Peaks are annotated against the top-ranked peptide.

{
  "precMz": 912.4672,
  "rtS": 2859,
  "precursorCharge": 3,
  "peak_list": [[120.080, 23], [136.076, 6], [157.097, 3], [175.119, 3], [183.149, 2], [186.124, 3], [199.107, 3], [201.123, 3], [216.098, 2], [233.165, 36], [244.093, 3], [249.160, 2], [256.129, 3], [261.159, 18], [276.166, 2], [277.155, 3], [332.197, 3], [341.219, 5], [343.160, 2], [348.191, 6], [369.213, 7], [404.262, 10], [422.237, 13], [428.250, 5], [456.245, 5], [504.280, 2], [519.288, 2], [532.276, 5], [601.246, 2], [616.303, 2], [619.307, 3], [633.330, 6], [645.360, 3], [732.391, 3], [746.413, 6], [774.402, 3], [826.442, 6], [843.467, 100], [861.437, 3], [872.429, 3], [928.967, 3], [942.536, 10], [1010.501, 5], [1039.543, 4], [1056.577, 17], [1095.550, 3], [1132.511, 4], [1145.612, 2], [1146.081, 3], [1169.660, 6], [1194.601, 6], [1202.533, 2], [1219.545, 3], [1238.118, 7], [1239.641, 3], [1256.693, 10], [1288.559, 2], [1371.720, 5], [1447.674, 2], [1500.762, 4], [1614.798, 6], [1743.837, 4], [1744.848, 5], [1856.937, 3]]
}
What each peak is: 175.119 y1, 276.166 y2, 404.262 y3, 519.288 y4, 633.330 y5, 746.413 y6, 843.467 y7, 422.237 y7^2, 942.536 y8, 1056.577 y9, 1169.660 y10, 1256.693 y11, 1371.720 y12, 1500.762 y13, 1614.798 y14, 1743.837 y15, 872.429 y15^2, 1856.937 y16, 928.967 y16^2, 1010.501 y17^2, 1095.550 y19^2, 1146.081 y20^2, 1194.601 y21^2, 1238.118 y22^2, 261.159 b2, 348.191 b3, 616.303 y5-17, 826.442 y7-17, 1039.543 y9-17, 233.165 a2, 199.107 int(PT), 201.123 int(LS), 216.098 int(EN-28), 244.093 int(EN), 249.160 int(LY-28), 256.129 int(PTG), 277.155 int(LY), 343.160 int(LND), 369.213 int(PTGL), 532.276 int(PTGLY), 645.360 int(PTGLYL), 120.080 imm F, 136.076 imm Y, 1744.848 y15 13C
Top hit: FLSPTGLYLENEDSLNVPLNDKTR (0.99)
Formula: C121H191N31O41; Theoretical neutral mass: 2734.3814 Da; Explained intensity: 87%; Backbone bonds with an ion: 21 of 23; Neutral mass: 2734.380 Da; Stretches of unproven order: F1-L2, G6-L7

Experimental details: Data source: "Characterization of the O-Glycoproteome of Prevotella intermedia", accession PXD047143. The biological source of the sample is Prevotella intermedia ATCC 25611 = DSM 20706. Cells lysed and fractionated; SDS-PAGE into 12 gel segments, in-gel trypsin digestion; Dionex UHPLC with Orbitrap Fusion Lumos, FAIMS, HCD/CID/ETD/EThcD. Proteins were subjected to digestion with trypsin. The mass spectrometer used for acquisition was Orbitrap Fusion Lumos.